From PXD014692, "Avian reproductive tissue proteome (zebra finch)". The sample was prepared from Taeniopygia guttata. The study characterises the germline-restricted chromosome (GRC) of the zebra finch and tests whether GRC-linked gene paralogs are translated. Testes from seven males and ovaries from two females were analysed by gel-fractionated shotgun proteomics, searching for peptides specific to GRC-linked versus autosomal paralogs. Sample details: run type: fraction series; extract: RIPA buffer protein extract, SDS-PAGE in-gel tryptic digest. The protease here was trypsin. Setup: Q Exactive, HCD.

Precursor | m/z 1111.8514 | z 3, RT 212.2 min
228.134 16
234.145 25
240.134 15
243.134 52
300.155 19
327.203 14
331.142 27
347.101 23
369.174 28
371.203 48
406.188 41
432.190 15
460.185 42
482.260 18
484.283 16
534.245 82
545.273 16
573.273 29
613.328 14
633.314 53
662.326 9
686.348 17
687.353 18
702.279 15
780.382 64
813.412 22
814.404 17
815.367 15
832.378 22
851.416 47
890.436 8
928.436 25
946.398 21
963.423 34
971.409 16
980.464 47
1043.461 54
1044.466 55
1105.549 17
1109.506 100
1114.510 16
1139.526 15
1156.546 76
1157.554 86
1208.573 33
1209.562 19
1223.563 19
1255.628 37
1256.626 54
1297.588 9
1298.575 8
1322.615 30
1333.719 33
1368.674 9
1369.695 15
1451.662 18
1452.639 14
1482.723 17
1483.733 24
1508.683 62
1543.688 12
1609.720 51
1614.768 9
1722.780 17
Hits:
  FAQENELMFLETSALTGENVEEAFVQC[Carbamidomethyl]AR (near certain, 99%)
Chemical formula: C144H221N37O50S2
Calculated mass: 3332.5329 Da
Matched intensity: 43%
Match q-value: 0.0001
Source protein: Ras-related protein Rab-4 (RAB4A, A0A674GED3)
Protein positions: 174-202
Organism: Taeniopygia guttata
Observed mass: 3332.532 Da
Residues the ladder does not order: F1-L7, F9-L10, E11-L15, C27-R29
Ions assigned: {"1109.506": "y_9", "534.245": "y_4", "780.382": "y_6", "1508.683": "y_13", "633.314": "y_5", "243.134": "int EL", "1609.720": "y_14", "851.416": "y_7", "980.464": "y_8", "406.188": "y_3", "963.423": "b_8", "1208.573": "y_10", "1322.615": "y_11", "832.378": "b_7", "946.398": "b_8-NH3", "1223.563": "b_10", "1451.662": "y_12", "228.134": "int VQ", "815.367": "b_7-NH3", "702.279": "b_6-NH3"}